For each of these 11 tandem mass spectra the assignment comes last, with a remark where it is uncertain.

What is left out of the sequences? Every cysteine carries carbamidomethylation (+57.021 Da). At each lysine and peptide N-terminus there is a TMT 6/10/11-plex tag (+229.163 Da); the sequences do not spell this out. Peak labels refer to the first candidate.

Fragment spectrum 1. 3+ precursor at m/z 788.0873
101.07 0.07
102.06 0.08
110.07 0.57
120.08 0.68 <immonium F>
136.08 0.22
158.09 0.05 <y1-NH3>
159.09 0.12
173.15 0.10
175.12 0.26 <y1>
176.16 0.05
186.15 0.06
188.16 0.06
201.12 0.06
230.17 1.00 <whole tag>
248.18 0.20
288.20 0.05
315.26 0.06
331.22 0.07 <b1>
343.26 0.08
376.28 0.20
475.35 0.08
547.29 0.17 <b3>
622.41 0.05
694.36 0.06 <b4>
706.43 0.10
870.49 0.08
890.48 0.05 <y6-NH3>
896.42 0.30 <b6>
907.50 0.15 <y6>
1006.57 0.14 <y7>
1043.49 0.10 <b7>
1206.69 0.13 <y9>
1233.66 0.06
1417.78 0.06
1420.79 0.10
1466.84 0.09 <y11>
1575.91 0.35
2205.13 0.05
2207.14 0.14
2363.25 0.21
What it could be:
  TTDFSDFLSIVGCTKGR (0.99)

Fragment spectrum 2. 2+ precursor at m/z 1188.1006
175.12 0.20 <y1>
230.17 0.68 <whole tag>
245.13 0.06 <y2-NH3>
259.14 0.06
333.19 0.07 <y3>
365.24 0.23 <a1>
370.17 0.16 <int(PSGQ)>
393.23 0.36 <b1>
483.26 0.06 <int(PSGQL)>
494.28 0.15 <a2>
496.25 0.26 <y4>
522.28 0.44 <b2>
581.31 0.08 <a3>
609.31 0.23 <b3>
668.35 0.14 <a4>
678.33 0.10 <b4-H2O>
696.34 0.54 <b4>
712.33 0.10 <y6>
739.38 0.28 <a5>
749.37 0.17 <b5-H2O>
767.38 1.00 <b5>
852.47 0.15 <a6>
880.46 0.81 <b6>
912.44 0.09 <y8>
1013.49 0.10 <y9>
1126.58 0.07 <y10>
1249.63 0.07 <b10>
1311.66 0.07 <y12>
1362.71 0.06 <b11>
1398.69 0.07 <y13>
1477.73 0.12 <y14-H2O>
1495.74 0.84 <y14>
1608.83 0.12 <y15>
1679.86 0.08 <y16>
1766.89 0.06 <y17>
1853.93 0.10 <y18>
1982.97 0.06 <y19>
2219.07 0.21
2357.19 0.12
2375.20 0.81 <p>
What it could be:
  YESSALPSGQLTSLSEYASR (0.99)

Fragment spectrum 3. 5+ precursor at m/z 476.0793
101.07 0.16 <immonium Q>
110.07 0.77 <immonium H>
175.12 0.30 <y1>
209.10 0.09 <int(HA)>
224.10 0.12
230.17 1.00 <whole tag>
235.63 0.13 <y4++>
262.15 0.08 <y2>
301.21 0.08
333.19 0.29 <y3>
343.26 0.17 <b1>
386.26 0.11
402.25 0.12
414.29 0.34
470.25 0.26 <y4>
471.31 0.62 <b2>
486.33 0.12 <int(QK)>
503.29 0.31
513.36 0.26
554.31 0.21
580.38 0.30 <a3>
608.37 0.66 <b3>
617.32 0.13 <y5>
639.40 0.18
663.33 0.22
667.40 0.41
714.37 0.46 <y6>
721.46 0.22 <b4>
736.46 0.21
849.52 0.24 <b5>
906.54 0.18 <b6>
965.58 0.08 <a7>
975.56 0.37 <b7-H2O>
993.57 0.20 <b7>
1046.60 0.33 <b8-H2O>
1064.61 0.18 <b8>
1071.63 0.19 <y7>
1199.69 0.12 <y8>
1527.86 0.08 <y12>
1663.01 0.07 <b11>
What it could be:
  LQHLQGSALQKPFHASR (0.99)

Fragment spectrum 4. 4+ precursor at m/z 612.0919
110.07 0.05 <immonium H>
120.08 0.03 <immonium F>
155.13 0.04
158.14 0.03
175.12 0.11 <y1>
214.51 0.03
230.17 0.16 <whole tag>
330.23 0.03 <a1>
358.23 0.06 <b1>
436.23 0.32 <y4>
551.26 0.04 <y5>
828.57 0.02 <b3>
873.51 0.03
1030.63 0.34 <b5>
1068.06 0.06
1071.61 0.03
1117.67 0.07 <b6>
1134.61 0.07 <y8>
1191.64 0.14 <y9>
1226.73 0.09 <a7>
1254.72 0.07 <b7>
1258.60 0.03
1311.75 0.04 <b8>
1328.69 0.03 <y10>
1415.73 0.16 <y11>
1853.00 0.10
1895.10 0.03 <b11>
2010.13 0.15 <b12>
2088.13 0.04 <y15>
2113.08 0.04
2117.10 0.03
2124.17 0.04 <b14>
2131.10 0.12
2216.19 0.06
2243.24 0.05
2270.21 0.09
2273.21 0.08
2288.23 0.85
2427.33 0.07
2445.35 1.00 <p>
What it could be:
  QLKSDSHGPKEDGGFR (0.99)

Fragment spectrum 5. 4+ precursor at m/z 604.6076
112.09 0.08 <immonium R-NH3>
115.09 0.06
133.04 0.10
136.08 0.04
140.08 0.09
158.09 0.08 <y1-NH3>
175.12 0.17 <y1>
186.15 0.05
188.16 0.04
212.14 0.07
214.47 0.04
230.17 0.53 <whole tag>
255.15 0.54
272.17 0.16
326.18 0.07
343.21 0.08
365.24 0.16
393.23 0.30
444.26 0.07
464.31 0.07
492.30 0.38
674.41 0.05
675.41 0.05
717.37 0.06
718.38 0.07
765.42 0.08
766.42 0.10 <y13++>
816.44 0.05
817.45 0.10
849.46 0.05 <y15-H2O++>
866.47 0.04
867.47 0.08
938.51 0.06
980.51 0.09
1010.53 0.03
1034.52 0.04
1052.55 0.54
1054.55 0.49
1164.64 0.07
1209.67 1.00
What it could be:
  KLPSAGQGANDMALAKR (0.60)

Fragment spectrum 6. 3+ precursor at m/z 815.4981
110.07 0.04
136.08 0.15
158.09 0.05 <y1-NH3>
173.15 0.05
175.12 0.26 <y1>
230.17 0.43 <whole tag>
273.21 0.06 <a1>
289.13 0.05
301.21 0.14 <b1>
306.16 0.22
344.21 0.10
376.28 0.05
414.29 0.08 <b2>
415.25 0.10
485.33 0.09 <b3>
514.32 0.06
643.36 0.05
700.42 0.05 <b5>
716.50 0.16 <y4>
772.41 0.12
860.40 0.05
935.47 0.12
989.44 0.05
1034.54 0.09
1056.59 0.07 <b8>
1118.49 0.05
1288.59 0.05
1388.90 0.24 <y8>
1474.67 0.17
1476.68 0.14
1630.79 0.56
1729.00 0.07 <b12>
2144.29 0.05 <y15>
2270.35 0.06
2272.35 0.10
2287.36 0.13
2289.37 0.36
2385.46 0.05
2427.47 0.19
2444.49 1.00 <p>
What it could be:
  ALASQLQDSLKDLKAR (0.90)

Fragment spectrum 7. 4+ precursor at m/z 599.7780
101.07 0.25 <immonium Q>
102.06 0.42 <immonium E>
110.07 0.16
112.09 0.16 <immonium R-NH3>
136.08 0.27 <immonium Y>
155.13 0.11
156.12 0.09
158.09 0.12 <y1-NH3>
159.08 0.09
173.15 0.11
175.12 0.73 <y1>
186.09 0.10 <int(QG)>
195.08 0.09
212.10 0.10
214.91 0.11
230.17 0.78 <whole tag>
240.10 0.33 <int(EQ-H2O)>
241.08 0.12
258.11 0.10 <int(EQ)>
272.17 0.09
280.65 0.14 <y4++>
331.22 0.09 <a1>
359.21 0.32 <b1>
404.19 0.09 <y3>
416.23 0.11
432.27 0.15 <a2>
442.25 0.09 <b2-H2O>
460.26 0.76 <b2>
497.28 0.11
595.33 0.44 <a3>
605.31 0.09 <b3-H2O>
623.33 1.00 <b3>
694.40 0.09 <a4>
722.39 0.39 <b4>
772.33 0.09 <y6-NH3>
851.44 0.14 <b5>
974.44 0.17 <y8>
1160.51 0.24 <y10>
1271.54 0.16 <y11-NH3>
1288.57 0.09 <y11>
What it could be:
  ETYVEQEQGENANDRNDR (0.99)

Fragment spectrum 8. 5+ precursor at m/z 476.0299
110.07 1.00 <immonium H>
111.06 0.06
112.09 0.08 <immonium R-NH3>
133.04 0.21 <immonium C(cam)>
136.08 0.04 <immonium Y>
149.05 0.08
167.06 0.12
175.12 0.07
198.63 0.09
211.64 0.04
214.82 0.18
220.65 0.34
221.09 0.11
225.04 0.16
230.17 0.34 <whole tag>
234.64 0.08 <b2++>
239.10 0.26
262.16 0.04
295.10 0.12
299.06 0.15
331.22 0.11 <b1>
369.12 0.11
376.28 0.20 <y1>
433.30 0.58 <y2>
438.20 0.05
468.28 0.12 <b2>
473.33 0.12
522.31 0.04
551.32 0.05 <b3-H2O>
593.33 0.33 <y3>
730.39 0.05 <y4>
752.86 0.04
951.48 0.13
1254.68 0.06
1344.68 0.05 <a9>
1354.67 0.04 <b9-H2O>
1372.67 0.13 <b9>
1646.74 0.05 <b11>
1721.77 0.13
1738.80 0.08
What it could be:
  THTEERPYECNHCGK (0.99)

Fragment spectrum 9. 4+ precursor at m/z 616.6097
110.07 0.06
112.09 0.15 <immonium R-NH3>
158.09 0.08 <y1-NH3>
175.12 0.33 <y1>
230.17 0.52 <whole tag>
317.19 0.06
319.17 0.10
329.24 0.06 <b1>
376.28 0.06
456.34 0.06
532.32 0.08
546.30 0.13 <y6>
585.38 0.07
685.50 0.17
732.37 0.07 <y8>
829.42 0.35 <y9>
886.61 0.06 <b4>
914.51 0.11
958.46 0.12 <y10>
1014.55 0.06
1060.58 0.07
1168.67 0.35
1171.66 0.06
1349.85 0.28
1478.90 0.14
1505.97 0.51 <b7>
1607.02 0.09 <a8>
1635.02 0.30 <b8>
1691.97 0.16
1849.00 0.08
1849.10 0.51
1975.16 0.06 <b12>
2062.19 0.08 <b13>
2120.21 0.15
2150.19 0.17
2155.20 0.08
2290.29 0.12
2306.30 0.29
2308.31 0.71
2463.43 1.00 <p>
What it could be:
  VKVTFKDEPGEGSGVAR (0.99)

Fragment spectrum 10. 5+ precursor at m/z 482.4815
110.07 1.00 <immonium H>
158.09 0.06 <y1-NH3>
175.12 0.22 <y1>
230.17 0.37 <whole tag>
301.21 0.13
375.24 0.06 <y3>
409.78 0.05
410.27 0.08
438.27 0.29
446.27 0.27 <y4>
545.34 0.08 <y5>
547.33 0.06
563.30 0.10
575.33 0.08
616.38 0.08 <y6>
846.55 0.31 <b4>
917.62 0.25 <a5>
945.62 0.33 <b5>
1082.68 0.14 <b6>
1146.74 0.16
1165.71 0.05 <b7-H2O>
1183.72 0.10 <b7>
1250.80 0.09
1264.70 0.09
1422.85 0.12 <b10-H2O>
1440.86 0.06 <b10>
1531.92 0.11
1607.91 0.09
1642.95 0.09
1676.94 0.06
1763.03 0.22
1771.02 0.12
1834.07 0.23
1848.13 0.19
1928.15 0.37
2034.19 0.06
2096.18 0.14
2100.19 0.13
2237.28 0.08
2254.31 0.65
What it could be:
  TKASVHTLSGHTNAVATVR (0.99)

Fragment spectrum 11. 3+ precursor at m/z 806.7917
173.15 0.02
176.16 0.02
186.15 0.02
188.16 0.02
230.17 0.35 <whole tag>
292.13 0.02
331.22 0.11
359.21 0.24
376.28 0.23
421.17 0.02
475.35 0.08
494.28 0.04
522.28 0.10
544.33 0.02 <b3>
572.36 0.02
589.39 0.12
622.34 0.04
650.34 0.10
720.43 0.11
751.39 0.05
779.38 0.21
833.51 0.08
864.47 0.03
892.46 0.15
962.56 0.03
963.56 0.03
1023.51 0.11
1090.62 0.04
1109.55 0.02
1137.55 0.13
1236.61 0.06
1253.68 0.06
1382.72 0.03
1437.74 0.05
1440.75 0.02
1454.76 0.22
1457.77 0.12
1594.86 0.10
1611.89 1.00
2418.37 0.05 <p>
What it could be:
  SNIVTVGDVEEINKTVSR (0.60)

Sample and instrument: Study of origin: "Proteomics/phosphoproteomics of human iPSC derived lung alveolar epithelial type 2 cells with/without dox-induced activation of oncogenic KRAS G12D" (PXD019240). The sample material stems from Homo sapiens. The peptides result from digestion with trypsin. Which instrument? Q Exactive HF-X. Multiply charged fragments may be listed at their singly charged m/z, since the data were charge-deconvoluted.